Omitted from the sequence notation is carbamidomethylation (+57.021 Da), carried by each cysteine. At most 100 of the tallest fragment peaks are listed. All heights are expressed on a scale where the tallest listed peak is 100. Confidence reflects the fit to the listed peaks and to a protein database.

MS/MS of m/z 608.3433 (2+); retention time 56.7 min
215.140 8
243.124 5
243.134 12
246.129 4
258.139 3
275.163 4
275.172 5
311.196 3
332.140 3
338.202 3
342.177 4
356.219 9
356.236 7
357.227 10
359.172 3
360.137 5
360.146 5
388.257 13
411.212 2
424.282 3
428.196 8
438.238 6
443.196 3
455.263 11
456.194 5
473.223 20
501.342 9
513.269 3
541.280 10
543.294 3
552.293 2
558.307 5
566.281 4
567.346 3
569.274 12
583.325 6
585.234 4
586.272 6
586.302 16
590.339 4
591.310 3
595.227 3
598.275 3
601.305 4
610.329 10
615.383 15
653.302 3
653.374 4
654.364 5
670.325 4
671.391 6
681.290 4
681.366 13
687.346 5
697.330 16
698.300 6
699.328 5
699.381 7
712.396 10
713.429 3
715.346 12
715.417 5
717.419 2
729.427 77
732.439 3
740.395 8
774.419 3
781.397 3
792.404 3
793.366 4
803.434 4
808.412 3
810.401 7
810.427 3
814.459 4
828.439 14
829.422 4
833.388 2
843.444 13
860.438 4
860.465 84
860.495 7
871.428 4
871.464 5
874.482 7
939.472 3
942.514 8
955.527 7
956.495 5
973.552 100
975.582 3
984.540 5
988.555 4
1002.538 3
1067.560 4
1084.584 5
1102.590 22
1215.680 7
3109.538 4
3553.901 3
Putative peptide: LELMNNLIQK
Confidence: high
Modified residues: none
Precursor mass error: +2.3 ppm
Backbone bonds with an ion: 8 of 9
Precursor neutral mass: 1214.672 Da
Stretches of unproven order: Q9-K10
Assignments: 973.552 (y8); 860.465 (y7); 729.427 (y6); 1102.590 (y9); 697.330 (b6-H2O); 615.383 (y5); 828.439 (b7); 843.444 (y7-NH3); 388.257 (y3); 243.134 (b2); 715.346 (b6); 455.263 (internal NNLI); 712.396 (y6-NH3); 501.342 (y4); 356.219 (b3); 215.140 (a2); 1215.680 (prec); 275.172 (y2); 687.346 (a6); 1084.584 (y9-H2O); 360.137 (internal MNN); 342.177 (internal NNL); 601.305 (b5); 810.427 (b7-H2O)

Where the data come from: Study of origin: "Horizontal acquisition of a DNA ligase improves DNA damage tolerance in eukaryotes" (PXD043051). Sample species: Adineta vaga. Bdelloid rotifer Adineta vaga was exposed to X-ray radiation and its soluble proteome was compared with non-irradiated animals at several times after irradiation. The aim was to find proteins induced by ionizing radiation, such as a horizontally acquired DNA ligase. Experimental condition: material: whole animal soluble protein extract. Cleavage enzyme: trypsin. The instrument in this experiment was timsTOF Pro.